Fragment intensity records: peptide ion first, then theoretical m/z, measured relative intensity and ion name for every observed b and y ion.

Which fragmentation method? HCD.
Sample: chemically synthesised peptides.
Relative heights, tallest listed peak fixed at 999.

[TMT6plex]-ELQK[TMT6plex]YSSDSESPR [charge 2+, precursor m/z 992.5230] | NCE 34
#1 175.119/150 y1
#2 272.172/160 y2
#3 359.204/539 y3
#4 472.297/70 b2
#5 575.278/999 y5
#6 600.355/90 b3
#7 690.305/40 y6
#8 705.387/150 b8++
#9 756.878/30 y11++
#10 777.337/50 y7
#11 813.425/290 b10++
#12 856.941/160 b11++
#13 864.369/70 y8
#14 905.467/60 b12++
#15 957.613/110 b4
#16 1027.433/70 y9
#17 1120.677/40 b5
#18 1384.691/40 y10
#19 1409.768/210 b8
#20 1625.842/60 b10

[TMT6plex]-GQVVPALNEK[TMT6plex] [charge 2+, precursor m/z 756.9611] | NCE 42
#1 287.192/280 b1
#2 376.276/270 y1
#3 415.250/999 b2
#4 505.318/120 y2
#5 514.319/819 b3
#6 613.387/410 b4
#7 619.361/160 y3
#8 710.440/30 b5
#9 732.445/100 y4
#10 781.477/70 b6
#11 803.482/50 y5
#12 894.561/20 b7
#13 900.535/370 y6
#14 999.604/60 y7

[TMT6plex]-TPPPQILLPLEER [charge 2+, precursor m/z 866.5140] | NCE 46
#1 175.119/999 y1
#2 304.162/959 y2
#3 331.218/849 b1
#4 428.271/70 b2
#5 433.204/80 y3
#6 435.258/110 y7++
#7 546.288/40 y4
#8 643.341/719 y5
#9 652.882/10 y11++
#10 750.435/140 b5
#11 756.425/290 y6
#12 863.519/20 b6
#13 869.509/250 y7
#14 982.593/190 y8
#15 1110.652/50 y9
#16 1207.704/170 y10
#17 1304.757/60 y11
#18 1401.810/60 y12

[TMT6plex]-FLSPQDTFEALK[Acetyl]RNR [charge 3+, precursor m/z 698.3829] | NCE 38
#1 175.119/210 y1
#2 289.162/100 y2
#3 308.188/20 y4++
#4 364.730/20 y5++
#5 377.239/320 b1
#6 400.248/370 y6++
#7 445.263/20 y3
#8 464.770/30 y7++
#9 490.323/320 b2
#10 538.304/50 y8++
#11 577.355/859 b3
#12 588.828/999 y9++
#13 615.369/20 y4
#14 646.341/40 y10++
#15 728.453/30 y5
#16 758.897/220 y12++
#17 799.490/60 y6
#18 802.413/210 y13++
#19 858.955/180 y14++
#20 902.993/30 b13++
#21 917.493/330 b6
#22 928.532/30 y7
#23 960.015/130 b14++
#24 1018.541/90 b7
#25 1075.601/20 y8
#26 1165.609/20 b8
#27 1176.648/40 y9
#28 1294.652/30 b9
#29 1365.689/20 b10

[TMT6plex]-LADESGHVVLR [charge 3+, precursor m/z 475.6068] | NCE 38
#1 175.119/421 y1
#2 288.203/156 y2
#3 312.203/385 y5++
#4 340.714/96 y6++
#5 343.254/169 b1
#6 384.230/96 y7++
#7 387.271/650 y3
#8 414.291/193 b2
#9 448.751/24 y8++
#10 470.240/277 b7++
#11 486.340/999 y4
#12 506.265/24 y9++
#13 519.775/48 b8++
#14 529.318/746 b3
#15 541.783/36 y10++
#16 569.309/24 b9++
#17 623.399/144 y5
#18 658.361/301 b4
#19 680.420/144 y6
#20 745.393/193 b5
#21 767.452/84 y7
#22 802.414/493 b6
#23 896.495/24 y8
#24 1011.522/12 y9
#25 1082.559/36 y10

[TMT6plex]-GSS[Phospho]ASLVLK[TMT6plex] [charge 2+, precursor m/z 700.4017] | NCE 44
#1 287.192/300 b1
#2 374.224/170 b2
#3 376.276/999 y1
#4 430.294/40 y6++
#5 489.360/440 y2
#6 588.428/160 y3
#7 701.512/60 y4
#8 788.544/60 y5
#9 859.581/40 y6

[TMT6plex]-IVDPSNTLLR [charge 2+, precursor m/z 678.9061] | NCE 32
#1 175.119/80 y1
#2 343.254/100 b1
#3 442.323/50 b2
#4 557.350/639 b3
#5 741.434/20 b5
#6 800.462/999 y7
#7 855.477/30 b6
#8 915.489/60 y8
#9 956.525/50 b7
#10 1014.558/130 y9
#11 1069.609/40 b8
#12 1182.693/50 b9

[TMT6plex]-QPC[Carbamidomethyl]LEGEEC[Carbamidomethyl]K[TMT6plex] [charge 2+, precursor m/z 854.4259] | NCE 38
#1 358.229/999 b1
#2 376.276/150 y1
#3 455.282/30 b2
#4 536.306/220 y2
#5 615.312/80 b3
#6 665.349/170 y3
#7 675.815/60 y9++
#8 728.396/50 b4
#9 794.392/60 y4
#10 851.413/310 y5
#11 857.439/110 b5
#12 914.460/40 b6
#13 980.456/140 y6
#14 1043.503/40 b7
#15 1093.540/90 y7
#16 1172.546/30 b8
#17 1253.570/60 y8
#18 1332.576/40 b9
#19 1350.623/450 y9

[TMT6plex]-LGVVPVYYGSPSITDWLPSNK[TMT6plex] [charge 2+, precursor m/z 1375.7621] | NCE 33
#1 343.254/80 b1
#2 376.276/90 y1
#3 400.276/80 b2
#4 490.319/60 y2
#5 499.344/559 b3
#6 577.351/20 y3
#7 598.413/989 b4
#8 674.403/999 y4
#9 695.465/30 b5
#10 787.488/130 y5
#11 794.534/160 b6
#12 957.597/120 b7
#13 973.567/190 y6
#14 1077.059/30 y17++
#15 1088.594/40 y7
#16 1120.660/80 b8
#17 1177.682/30 b9
#18 1189.641/60 y8
#19 1264.714/90 b10
#20 1302.725/10 y9
#21 1448.799/10 b12
#22 1486.810/80 y11
#23 1561.883/10 b13
#24 1573.842/20 y12
#25 1630.864/30 y13
#26 1777.957/20 b15
#27 1793.927/10 y14

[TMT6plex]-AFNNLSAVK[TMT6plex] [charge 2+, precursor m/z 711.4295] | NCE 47
#1 301.207/999 b1
#2 376.276/509 y1
#3 448.276/390 b2
#4 475.344/200 y2
#5 546.381/130 y3
#6 561.329/30 y8++
#7 562.319/400 b3
#8 633.413/160 y4
#9 676.362/440 b4
#10 746.497/30 y5
#11 789.446/140 b5
#12 876.478/120 b6
#13 947.515/60 b7

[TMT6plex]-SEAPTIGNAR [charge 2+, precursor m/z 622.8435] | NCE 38
#1 175.119/999 y1
#2 246.156/110 y2
#3 317.202/350 b1
#4 360.199/90 y3
#5 364.706/30 y7++
#6 417.220/180 y4
#7 446.245/919 b2
#8 517.282/909 b3
#9 530.305/110 y5
#10 631.352/80 y6
#11 715.382/669 b5
#12 728.405/619 y7
#13 799.442/559 y8
#14 828.466/250 b6
#15 885.488/210 b7
#16 928.485/160 y9
#17 999.531/200 b8